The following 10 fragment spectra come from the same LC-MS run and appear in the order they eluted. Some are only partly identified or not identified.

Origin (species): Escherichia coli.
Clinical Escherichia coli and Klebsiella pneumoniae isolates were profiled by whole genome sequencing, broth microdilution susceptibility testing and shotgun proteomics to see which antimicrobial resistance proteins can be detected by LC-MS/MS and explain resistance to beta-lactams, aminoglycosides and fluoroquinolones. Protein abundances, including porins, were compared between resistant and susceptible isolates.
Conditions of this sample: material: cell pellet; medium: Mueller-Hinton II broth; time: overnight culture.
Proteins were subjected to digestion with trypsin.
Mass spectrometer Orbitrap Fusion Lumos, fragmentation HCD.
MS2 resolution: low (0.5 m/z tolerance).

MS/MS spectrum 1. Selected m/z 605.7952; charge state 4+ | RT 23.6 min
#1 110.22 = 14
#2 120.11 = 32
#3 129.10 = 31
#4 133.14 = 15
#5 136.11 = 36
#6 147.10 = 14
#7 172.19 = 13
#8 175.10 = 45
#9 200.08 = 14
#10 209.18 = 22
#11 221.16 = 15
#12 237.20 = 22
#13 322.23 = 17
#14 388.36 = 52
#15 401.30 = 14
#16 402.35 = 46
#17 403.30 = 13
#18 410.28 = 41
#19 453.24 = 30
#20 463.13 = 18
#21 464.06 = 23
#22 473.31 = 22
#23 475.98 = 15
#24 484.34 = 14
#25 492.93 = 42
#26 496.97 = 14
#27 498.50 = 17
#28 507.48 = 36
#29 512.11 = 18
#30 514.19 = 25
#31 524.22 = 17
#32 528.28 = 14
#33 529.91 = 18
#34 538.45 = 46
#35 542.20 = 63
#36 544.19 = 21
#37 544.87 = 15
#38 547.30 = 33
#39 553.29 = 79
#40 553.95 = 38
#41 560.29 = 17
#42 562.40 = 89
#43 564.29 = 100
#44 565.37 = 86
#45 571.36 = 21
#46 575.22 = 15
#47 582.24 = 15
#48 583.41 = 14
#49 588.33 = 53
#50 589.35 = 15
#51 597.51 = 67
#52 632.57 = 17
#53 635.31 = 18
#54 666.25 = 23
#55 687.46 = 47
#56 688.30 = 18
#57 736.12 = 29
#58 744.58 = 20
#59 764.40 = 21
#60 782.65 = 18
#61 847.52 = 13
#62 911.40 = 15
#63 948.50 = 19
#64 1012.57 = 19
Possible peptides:
#1 HVEAN[+0.9840]GGHFPTDVDQKVDQVAR, 0.90
Formula: C103H158N32O36; Theoretical neutral mass: 2419.1516 Da; Bond coverage: 9 of 21; Organism: Escherichia coli; Residues whose order the peaks leave open: H1-V2, E3-G7, P10-T11, V13-V17, Q19-A21
Annotated peaks:
y1 +R	175.10
y4 +QVA	473.31
y5 +D	588.33
y13++	736.12
b2 +HV	237.20
b7	666.25
b8++ +H	402.35
b9++ +F	475.98
b11++ +PT	575.22
b12++ +D	632.57
y5-NH3	571.36
a2	209.18
b10++ or a5	524.22
y6 or y12++	687.46
F immonium	120.11
y5 iso1	589.35

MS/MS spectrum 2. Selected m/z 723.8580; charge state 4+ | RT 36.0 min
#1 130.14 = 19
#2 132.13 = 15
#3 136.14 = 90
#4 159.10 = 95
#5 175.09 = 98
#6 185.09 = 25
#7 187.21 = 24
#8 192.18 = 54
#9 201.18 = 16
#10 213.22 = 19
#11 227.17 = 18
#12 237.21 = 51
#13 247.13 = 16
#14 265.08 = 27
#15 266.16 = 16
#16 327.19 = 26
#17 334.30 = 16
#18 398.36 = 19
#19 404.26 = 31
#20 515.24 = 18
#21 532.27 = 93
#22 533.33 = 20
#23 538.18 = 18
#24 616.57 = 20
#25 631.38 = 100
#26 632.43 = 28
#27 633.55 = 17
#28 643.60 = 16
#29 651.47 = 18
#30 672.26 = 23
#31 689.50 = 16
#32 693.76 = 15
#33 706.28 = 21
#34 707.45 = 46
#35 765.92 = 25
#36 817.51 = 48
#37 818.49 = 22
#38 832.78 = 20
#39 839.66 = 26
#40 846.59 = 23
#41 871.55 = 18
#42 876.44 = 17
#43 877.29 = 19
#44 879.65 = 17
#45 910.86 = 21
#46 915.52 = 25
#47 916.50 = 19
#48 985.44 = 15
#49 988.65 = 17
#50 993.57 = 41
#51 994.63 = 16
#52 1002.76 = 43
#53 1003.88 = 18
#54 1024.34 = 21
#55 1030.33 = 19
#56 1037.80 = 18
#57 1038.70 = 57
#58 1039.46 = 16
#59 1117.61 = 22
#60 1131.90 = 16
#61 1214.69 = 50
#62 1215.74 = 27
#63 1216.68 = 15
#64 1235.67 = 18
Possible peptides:
#1 YTITFSRDEDKLHAPDNAWVQQTR at M+1, 0.85
Formula: C127H191N37O41; Theoretical neutral mass: 2890.3998 Da; Bond coverage: 10 of 23; Organism: Escherichia coli; Residues whose order the peaks leave open: Y1-T2, I3-D10, K11-H13, D16-A18, Q22-T23
Annotated peaks:
y1 +R	175.09
y3 +QT	404.26
y4 +Q	532.27
y5 +V	631.38
y6 +W	817.51
y9 +DNA	1117.61
y10 +P	1214.69
y11++ +A	643.60
y14++ +KLH	832.78
b2 +YT	265.08
b14++	839.66
y4-NH3	515.24
y7-NH3	871.55
y8-NH3	985.44
b2-H2O	247.13
b17-H2O++	993.57
b21-H2O++	1235.67
a2	237.21
b17++ or y8	1002.76
Y immonium	136.14
W immonium	159.10
y4 iso1	533.33
y5 iso1	632.43
y6 iso1	818.49
y10 iso1	1215.74

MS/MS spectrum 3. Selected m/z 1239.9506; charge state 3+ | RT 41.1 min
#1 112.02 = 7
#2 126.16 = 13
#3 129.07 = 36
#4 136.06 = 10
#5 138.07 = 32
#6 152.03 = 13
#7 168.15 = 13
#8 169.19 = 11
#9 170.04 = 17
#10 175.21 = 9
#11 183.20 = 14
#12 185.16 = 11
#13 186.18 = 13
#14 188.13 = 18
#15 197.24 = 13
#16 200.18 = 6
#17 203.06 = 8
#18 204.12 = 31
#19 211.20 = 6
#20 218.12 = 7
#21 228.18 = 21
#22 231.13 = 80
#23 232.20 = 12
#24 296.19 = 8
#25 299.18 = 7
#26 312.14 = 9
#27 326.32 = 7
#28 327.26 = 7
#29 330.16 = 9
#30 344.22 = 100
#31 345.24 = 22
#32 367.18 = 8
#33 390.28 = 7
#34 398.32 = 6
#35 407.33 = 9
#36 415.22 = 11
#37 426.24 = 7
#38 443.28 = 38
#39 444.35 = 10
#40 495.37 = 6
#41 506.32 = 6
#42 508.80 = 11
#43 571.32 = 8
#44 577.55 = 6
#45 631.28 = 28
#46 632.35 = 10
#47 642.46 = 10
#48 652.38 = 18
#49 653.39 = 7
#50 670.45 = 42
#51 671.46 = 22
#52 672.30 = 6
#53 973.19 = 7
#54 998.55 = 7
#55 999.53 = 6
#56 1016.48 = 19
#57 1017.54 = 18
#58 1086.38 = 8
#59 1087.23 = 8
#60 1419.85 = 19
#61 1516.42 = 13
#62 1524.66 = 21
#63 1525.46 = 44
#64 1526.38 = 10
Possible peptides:
#1 TELVKVPLPVVAQTAPEQQEENNADNRDNGGMPR at M+1, 0.20
#2 TELVKVPLPVVAQTAPEQQEENN[+0.9840]ADNRDNGGMPR, 0.20
#3 TELVKVPLPVVAQTAPEQQEEN[+0.9840]NADNRDNGGMPR, 0.20
#4 TELVKVPLPVVAQTAPEQ[+0.9840]QEENNADNRDNGGMPR, 0.10
Annotated peaks for the first candidate:
y1 +R	175.21
y6	631.28
y9 +NRD	1016.48
y9++	508.80
y17++	973.19
y28++	1524.66
b2 +TE	231.13
b3 +L	344.22
b4 +V	443.28
b5 +K	571.32
b6 +V	670.45
y9-H2O	998.55
b3-H2O	326.32
b4-NH3	426.24
b6-H2O	652.38
a2	203.06
a6	642.46
b4 iso1	444.35
y6 iso1	632.35
b6 iso1	671.46

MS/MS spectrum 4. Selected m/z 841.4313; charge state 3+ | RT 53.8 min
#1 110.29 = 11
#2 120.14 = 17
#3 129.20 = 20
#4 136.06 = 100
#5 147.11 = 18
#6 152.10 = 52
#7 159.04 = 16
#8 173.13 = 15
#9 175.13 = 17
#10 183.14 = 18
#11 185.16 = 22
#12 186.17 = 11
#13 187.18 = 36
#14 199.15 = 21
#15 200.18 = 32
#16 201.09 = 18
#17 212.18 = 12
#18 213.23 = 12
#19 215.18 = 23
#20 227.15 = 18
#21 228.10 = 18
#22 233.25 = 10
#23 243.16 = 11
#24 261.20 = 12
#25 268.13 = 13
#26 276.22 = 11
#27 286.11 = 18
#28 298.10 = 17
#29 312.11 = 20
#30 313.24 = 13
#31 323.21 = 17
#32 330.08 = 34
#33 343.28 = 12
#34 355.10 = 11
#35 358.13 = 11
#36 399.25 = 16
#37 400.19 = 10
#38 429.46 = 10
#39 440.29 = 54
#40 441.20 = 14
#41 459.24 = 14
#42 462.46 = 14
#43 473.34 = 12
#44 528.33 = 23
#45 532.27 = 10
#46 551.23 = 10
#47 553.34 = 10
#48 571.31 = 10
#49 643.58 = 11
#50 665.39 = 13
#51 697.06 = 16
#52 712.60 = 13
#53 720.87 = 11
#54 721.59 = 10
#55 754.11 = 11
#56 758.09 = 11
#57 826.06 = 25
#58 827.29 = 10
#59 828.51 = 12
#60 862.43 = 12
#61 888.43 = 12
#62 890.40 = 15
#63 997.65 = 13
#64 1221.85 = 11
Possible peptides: unknown

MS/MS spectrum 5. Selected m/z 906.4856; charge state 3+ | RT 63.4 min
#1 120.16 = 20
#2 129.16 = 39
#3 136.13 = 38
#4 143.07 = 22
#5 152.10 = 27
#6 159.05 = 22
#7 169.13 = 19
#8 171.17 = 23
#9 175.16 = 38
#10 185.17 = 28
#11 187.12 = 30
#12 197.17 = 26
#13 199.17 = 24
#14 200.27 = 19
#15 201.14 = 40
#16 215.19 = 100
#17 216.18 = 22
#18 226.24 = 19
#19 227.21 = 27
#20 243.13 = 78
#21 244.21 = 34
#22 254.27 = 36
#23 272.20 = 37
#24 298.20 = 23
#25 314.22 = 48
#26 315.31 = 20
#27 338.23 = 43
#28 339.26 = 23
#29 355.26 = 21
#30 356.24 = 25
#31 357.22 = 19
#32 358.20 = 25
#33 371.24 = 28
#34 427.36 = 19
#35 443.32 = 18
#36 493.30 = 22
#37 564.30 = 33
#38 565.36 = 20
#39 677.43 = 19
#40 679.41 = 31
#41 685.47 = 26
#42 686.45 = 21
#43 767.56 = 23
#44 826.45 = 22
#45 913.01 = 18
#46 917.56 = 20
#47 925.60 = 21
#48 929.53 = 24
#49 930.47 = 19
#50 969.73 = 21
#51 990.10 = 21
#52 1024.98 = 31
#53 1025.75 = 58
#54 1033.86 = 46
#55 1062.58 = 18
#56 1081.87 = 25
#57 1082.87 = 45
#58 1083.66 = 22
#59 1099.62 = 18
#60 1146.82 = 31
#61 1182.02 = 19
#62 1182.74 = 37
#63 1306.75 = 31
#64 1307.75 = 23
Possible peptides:
#1 ELLAEIAELSDKVTFKEDN[+0.9840]SLPVR, 0.65
Annotated peaks:
y1 +R	175.16
y3 +PV	371.24
y11	1306.75
y13++ +KV	767.56
y18++	1024.98
y19++ +I	1081.87
y21++ +AE	1182.02
b2 +EL	243.13
b3 +L	356.24
b4 +A	427.36
b3-H2O	338.23
a2	215.19
F immonium	120.16
y11 iso1	1307.75

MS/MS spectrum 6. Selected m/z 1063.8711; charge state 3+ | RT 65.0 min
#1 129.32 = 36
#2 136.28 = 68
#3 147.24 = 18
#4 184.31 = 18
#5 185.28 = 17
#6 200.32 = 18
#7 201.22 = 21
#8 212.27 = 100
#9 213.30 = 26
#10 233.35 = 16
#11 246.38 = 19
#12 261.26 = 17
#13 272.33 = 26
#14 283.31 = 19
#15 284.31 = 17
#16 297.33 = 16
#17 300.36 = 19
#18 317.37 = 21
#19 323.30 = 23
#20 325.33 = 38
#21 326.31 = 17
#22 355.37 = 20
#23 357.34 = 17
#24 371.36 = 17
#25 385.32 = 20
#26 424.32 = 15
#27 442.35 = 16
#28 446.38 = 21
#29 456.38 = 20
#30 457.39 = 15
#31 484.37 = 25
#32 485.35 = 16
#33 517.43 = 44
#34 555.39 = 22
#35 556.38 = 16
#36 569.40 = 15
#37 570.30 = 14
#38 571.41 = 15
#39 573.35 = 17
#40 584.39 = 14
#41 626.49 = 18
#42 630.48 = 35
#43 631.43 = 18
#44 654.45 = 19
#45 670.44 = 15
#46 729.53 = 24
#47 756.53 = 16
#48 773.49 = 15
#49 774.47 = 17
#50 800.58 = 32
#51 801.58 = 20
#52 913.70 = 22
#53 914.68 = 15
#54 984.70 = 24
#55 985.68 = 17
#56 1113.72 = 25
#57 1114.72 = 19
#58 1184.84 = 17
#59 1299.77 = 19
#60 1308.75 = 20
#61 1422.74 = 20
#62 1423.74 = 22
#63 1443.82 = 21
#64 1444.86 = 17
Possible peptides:
#1 AKGMNTAVGDEGGYAPNLGSNAEALAVIAEAVK at M+1, 0.50
#2 AKGMNTAVGDEGGYAPNLGSN[+0.9840]AEALAVIAEAVK, 0.35
The 1 Da shift has two readings: isotope or deamidation.
Organism: Escherichia coli
Annotated peaks for the first candidate:
y1 +K	147.24
y2 +V	246.38
y3 +A	317.37
y4 +E	446.38
y5 +A	517.43
y6 +I	630.48
y7 +V	729.53
y8 +A	800.58
y9 +L	913.70
y10 +A	984.70
y11 +E	1113.72
y12 +A	1184.84
b2 +AK	200.32
b3++ +G	129.32
b8	773.49
b15	1422.74
b4-NH3	371.36
b5-H2O	484.37
b8-NH3	756.53
Y immonium	136.28
y6 iso1	631.43
y8 iso1	801.58
y9 iso1	914.68
y10 iso1	985.68
y11 iso1	1114.72
b15 iso1	1423.74

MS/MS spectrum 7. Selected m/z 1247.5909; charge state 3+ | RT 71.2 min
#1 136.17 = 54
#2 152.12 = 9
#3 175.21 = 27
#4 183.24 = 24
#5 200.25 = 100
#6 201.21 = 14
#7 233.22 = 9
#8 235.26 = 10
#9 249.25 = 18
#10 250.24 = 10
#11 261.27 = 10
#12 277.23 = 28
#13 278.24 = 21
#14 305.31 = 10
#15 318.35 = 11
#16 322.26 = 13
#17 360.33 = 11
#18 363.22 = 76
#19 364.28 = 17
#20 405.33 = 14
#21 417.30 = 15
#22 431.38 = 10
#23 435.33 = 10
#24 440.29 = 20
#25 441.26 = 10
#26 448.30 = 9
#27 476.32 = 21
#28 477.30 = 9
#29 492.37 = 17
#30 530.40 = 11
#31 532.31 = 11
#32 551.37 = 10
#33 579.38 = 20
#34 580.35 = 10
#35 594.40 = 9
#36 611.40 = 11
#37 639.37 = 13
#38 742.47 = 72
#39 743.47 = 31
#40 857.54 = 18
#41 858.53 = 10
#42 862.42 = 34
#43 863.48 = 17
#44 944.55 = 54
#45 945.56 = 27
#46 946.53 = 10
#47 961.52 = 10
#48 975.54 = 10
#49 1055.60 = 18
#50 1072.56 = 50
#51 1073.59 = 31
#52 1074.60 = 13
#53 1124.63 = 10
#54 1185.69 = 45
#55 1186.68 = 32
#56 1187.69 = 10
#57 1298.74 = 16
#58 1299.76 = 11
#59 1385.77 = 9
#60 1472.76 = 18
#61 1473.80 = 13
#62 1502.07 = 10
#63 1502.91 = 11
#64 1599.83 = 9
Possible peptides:
#1 AQYLYVPYRDQSDIYNYDSSLLQSDYSGLFR at M+1, 0.75
#2 AQYLYVPYRDQSDIYN[+0.9840]YDSSLLQSDYSGLFR, 0.10
Organism: Escherichia coli
Annotated peaks for the first candidate:
y1 +R	175.21
y2 +F	322.26
y3 +L	435.33
y4 +G	492.37
y5 +S	579.38
y6 +Y	742.47
y7 +D	857.54
y8 +S	944.55
y9 +Q	1072.56
y10 +L	1185.69
y11 +L	1298.74
y12 +S	1385.77
y13 +S	1472.76
y25++	1502.07
b2 +AQ	200.25
b3 +Y	363.22
b4 +L	476.32
b5 +Y	639.37
b13	1599.83
y2-NH3	305.31
y3-H2O	417.30
y9-NH3	1055.60
b2-NH3	183.24
a4	448.30
a5	611.40
Y immonium	136.17
b3 iso1	364.28
b4 iso1	477.30
y6 iso1	743.47
y7 iso1	858.53
y8 iso1	945.56
y9 iso1	1073.59
y10 iso1	1186.68
y11 iso1	1299.76
y13 iso1	1473.80

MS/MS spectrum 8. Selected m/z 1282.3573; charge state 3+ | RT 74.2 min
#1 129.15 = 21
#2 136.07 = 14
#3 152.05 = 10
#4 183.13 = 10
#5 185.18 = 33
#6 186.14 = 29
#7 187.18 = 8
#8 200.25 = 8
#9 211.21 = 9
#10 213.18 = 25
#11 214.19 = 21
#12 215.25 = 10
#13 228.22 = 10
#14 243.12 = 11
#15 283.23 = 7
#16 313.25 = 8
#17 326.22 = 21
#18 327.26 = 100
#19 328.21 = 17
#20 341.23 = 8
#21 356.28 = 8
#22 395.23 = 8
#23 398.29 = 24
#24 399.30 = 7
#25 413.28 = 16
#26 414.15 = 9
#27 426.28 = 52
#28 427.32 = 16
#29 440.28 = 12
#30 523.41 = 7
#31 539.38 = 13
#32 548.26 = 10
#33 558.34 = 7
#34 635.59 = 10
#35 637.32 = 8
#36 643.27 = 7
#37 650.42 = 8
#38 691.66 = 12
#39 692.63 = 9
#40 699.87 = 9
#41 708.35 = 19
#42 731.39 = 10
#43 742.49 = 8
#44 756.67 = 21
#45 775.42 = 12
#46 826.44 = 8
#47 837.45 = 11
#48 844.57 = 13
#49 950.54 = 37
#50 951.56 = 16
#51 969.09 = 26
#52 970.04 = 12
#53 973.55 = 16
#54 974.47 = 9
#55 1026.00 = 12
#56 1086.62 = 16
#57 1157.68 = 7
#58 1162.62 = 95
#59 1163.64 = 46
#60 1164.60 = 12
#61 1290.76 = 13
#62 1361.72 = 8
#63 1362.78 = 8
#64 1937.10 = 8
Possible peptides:
#1 VINVIN[+0.9840]GKTDTLLEIAVLPLDSYAKPDIEANYQGR at M+1, 0.65
#2 VINVINGKTDTLLEIAVLPLDSYAKPDIEANYQGR at M+2, 0.25
The 1 Da shift has two readings: isotope or deamidation.
Annotated peaks for the first candidate:
y4	523.41
y5 +N	637.32
y6 +A	708.35
y7 +E	837.45
y8 +I	950.54
y10 +PD	1162.62
y11 +K	1290.76
y12 +A	1361.72
y17	1937.10
y18++ +L	1026.00
b2 +VI	213.18
b3 +N	327.26
b4 +V	426.28
b5 +I	539.38
b7++ +N[+0.9840]G	356.28
b12++	635.59
b14++ +LE	756.67
a2	185.18
a4	398.29
y17++ or y26+++	969.09
Y immonium	136.07
b4 iso1	427.32
y8 iso1	951.56
y10 iso1	1163.64
y12 iso1	1362.78

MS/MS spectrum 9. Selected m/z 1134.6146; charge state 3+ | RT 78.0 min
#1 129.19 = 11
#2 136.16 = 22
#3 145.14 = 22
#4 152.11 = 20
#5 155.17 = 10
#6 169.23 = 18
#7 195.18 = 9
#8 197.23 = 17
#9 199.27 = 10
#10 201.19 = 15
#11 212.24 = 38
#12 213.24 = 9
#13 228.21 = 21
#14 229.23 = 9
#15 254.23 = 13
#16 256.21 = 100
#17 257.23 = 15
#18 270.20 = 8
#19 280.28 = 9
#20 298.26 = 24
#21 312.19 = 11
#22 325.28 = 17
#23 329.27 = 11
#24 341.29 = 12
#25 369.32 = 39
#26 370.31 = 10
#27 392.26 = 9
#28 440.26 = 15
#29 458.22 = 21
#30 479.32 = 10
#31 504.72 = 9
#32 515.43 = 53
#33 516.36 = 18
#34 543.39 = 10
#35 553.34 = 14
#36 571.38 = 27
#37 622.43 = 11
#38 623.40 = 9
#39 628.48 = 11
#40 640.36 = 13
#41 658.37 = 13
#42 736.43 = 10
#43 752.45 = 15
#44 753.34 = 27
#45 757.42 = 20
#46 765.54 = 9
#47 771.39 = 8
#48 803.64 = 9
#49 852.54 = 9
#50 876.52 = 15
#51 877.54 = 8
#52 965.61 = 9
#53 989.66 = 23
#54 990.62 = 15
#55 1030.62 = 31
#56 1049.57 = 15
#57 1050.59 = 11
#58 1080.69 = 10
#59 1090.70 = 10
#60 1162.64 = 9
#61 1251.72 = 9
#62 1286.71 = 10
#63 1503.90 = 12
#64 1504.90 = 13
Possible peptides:
#1 [+26.0157]-TQLPSGSELSLYDIAPVTPGVAVDLSHIPTAVK, 0.40
Annotated peaks:
y5	515.43
y6 +I	628.48
y7 +H	765.54
y8 +S	852.54
y9 +L	965.61
y10 +D	1080.69
y15	1503.90
b2 +[+26.0157]-TQ	256.21
b3 +L	369.32
b5 +PS	553.34
y1-H2O	129.19
y11-NH3	1162.64
b19-H2O++	989.66
a3	341.29
a2 or y2-H2O	228.21
Y immonium	136.16
b3 iso1	370.31
y5 iso1	516.36
y15 iso1	1504.90

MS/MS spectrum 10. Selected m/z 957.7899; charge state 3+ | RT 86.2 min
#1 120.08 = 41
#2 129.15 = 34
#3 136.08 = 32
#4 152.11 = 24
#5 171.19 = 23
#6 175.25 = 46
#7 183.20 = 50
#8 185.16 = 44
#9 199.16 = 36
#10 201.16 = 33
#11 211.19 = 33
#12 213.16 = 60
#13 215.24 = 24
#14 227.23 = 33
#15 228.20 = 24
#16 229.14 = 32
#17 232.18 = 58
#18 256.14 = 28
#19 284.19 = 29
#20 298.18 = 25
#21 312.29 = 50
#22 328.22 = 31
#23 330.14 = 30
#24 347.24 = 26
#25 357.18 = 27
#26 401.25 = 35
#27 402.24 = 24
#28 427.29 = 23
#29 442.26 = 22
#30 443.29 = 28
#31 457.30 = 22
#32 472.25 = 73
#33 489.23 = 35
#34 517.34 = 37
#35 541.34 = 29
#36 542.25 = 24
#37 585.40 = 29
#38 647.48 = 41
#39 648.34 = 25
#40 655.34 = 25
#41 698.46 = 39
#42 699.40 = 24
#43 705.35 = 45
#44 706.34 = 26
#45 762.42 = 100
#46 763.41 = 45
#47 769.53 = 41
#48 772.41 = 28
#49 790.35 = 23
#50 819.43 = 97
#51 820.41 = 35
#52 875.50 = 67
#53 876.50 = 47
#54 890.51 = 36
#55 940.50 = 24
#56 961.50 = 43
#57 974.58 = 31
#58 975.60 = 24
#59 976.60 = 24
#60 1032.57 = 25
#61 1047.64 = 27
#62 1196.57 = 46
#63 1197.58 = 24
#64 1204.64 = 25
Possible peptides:
#1 DNRGVYDPEARYPAGNPWYPVTGQF at M+2, 0.40
#2 DPSQAYSAADFRRDALAEMADITAAGR at M+2, 0.20
More than one sequence is compatible with the scan.
Annotated peaks for the first candidate:
b4	443.29
b6 +VY	705.35
F immonium	120.08
Y immonium	136.08
b6 iso1	706.34